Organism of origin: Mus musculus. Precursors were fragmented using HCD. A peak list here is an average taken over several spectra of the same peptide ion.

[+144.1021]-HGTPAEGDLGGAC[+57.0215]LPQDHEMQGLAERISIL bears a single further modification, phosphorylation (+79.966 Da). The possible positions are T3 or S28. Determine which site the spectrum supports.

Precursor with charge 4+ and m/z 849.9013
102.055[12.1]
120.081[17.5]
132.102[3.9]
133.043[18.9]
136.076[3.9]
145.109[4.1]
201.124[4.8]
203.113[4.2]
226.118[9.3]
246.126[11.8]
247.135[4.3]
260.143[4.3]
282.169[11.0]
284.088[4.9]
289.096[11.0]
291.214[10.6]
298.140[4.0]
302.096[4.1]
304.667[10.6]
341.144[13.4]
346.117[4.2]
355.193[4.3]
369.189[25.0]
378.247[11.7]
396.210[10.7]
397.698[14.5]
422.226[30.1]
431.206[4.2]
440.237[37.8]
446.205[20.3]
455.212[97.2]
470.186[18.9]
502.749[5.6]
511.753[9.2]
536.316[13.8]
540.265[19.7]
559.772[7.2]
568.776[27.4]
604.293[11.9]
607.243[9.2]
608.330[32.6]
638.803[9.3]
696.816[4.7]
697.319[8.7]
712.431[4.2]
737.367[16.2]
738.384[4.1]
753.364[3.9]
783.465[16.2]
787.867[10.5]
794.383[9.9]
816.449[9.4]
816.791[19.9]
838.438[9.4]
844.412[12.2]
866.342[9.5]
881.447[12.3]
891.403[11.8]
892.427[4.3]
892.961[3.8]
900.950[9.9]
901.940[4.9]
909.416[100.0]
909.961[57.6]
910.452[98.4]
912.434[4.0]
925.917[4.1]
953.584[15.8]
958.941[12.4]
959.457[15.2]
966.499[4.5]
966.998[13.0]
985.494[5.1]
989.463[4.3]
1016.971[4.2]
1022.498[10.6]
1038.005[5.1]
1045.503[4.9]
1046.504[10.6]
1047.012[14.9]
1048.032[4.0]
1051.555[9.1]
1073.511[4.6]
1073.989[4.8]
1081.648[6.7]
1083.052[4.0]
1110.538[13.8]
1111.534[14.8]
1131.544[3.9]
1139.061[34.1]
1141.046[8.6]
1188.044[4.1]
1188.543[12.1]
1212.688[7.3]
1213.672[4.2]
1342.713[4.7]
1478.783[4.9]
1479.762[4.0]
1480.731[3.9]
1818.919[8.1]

S28 is the modified position, so the peptide reads [+144.1021]-HGTPAEGDLGGAC[+57.0215]LPQDHEMQGLAERIS[+79.9663]IL. The observation of b(3) at 440.237, b(8)++ at 455.212 and b(8) at 909.416 is consistent with S28 and inconsistent with T3.

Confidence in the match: very high, 99%
Fragment ions: 102.055 (E immonium); 132.102 (y(1)); 133.043 (C(cam) immonium); 145.109 (whole tag); 226.118 (int. PQ); 260.143 (b(4)-H2O++); 282.169 (b(1)); 284.088 (int. EGD-H2O); 289.096 (int. GAC[+57.0215]); 298.140 (int. PAE); 302.096 (int. EGD); 304.667 (b(5)++); 341.144 (int. PQD); 346.117 (int. GGAC[+57.0215]); 369.189 (b(6)++); 397.698 (b(7)++); 422.226 (b(3)-H2O); 440.237 (b(3)); 446.205 (b(8)-H2O++); 455.212 (b(8)++); 470.186 (int. PAEGD); 502.749 (b(9)-H2O++); 511.753 (b(9)++); 540.265 (b(10)++); 559.772 (b(11)-H2O++); 568.776 (b(11)++); 604.293 (b(12)++); 607.243 (int. PQDHE); 608.330 (b(5)); 712.431 (y(6)-H3PO4); 737.367 (b(6)); 783.465 (y(7)-H3PO4); 794.383 (b(7)); 844.412 (b(16)-H2O++); 881.447 (y(7)); 891.403 (b(8)-H2O); 909.416 (b(8)); 909.961 (y(16)-H3PO4++); 910.452 (y(16)-H3PO4++ 13C); 953.584 (y(9)-H3PO4); 958.941 (y(16)++); 959.457 (y(16)++ 13C); 966.499 (y(17)-H3PO4++); 1022.498 (b(9)); 1046.504 (y(18)-H3PO4++); 1047.012 (y(18)-H3PO4++ 13C); 1051.555 (y(9)); 1081.648 (y(10)-H3PO4); 1110.538 (y(20)-H3PO4++); 1139.061 (y(21)-H3PO4++); 1188.044 (y(21)++); 1212.688 (y(11)-H3PO4); 1213.672 (y(11)-H3PO4 13C); 1478.783 (y(13)-H3PO4); 1479.762 (y(13)-H3PO4 13C); 1818.919 (y(16)-H3PO4)